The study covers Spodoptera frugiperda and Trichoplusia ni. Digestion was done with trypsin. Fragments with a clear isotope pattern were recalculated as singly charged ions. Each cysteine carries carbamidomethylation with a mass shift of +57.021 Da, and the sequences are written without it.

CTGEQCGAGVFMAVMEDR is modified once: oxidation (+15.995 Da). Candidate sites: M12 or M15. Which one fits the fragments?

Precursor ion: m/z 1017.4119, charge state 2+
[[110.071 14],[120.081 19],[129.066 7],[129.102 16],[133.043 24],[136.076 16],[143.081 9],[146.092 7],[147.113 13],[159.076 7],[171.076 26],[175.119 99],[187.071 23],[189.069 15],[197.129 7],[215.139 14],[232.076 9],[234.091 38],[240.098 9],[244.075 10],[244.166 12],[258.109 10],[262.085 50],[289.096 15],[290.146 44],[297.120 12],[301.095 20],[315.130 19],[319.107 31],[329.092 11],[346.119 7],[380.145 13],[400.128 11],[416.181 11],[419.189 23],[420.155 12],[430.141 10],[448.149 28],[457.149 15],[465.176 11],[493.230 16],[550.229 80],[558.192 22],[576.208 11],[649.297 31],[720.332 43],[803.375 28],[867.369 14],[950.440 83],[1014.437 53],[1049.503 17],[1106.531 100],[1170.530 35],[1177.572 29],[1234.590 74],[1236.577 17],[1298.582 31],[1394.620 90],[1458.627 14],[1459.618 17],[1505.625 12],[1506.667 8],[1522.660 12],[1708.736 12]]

Putting the modification on M12 matches y4 at 550.229, y5 at 649.297 and y6 at 720.332; putting it on M15 does not. Site assignment: M12 (CTGEQCGAGVFM[Oxidation]AVMEDR).

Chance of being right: 0.99
Explained peaks: 120.081 (imm F); 129.066 (internal GA); 133.043 (a1); 159.076 (internal TG); 175.119 (y1); 187.071 (internal GE); 234.091 (a2); 240.098 (internal EQ-H2O); 244.075 (b2-H2O); 258.109 (internal EQ); 262.085 (b2); 289.096 (internal QC); 290.146 (y2); 297.120 (internal GEQ-H2O); 301.095 (b3-H2O); 315.130 (internal GEQ); 319.107 (b3); 346.119 (internal QCG); 419.189 (y3); 420.155 (a4); 430.141 (b4-H2O); 448.149 (b4); 550.229 (y4); 558.192 (b5-H2O); 576.208 (b5); 649.297 (y5); 720.332 (y6); 803.375 (y7-CH4SO); 867.369 (y7); 950.440 (y8-CH4SO); 1014.437 (y8); 1049.503 (y9-CH4SO); 1106.531 (y10-CH4SO); 1170.530 (y10); 1177.572 (y11-CH4SO); 1234.590 (y12-CH4SO); 1298.582 (y12); 1394.620 (y13-CH4SO); 1458.627 (y13); 1459.618 (y13 iso1); 1708.736 (y16-CH4SO)